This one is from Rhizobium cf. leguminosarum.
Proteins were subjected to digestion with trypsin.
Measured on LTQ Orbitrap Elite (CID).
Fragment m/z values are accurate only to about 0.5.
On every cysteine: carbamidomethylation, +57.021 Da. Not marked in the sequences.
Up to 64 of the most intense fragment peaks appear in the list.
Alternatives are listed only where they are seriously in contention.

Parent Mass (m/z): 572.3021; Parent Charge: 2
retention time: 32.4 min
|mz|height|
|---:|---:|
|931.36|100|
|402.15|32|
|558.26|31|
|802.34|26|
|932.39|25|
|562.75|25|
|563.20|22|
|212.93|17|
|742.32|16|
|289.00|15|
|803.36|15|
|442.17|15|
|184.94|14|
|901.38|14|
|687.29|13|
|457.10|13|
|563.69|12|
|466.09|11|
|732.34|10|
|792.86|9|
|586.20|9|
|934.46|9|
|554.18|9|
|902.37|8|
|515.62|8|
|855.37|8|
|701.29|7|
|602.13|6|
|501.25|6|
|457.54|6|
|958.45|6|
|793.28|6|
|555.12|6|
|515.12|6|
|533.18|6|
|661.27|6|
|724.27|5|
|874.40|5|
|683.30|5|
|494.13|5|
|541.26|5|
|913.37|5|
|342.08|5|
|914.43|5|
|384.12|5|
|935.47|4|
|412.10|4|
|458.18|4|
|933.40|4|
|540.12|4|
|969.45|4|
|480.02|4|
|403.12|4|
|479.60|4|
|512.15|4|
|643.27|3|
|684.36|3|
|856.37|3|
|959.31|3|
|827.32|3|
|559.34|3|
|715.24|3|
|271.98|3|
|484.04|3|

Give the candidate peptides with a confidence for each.
LVEDEGVINR
Reliability: 99%

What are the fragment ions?
289.00: y2 | 402.15: y3 | 501.25: y4 | 558.26: y5 | 687.29: y6 | 802.34: y7 | 931.36: y8 | 466.09: y8 2+ | 515.62: y9 2+ | 342.08: b3 | 457.10: b4 | 586.20: b5 | 643.27: b6 | 742.32: b7 | 855.37: b8 | 969.45: b9 | 271.98: y2-NH3 | 384.12: y3-H2O | 541.26: y5-NH3 | 913.37: y8-H2O | 724.27: b7-H2O | 563.20: prec-H2O 2+ | 403.12: y3 iso1 | 559.34: y5 iso1 | 803.36: y7 iso1 | 856.37: b8 iso1 | 932.39: y8 iso1

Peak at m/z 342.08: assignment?
The identity of the m/z 342.08 peak is b3: the first 3 residues (LVE), charge 1+.

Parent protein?
Dihydroorotate dehydrogenase (quinone) (pyrD, A0A154IRQ6, Rhizobium leguminosarum), residues 103 to 112 (other genes whose proteins hold it: 1).